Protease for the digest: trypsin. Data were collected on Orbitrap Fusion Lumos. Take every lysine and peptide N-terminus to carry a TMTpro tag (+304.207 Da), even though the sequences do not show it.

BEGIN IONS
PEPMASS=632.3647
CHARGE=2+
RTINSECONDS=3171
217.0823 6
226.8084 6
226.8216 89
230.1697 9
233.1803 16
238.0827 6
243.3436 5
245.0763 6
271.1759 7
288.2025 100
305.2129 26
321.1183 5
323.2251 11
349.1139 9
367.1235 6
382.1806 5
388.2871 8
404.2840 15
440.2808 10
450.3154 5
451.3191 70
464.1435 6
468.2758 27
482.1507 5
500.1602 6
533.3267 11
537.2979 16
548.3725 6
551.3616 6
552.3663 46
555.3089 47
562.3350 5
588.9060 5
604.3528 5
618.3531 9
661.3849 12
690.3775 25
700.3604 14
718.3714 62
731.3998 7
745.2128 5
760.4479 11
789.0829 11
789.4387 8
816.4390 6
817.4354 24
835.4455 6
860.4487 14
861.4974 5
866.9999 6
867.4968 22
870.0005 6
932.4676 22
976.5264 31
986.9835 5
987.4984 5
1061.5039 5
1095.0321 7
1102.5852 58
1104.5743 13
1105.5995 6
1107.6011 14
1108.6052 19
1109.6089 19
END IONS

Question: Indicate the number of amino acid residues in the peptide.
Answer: Peptide length = 8 residues.

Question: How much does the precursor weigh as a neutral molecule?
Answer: It comes to 1262.715 Da, via (m/z − 1.00728) × 2.

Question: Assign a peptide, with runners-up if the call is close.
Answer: VEQVTN(+0.98)LR (very high)

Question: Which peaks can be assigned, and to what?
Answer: 288.2025 (y2) | 731.3998 (y6) | 860.4487 (y7) | 404.2840 (b1) | 533.3267 (b2) | 661.3849 (b3) | 760.4479 (b4) | 861.4974 (b5) | 976.5264 (b6) | 271.1759 (y2-NH3) | 305.2129 (whole tag)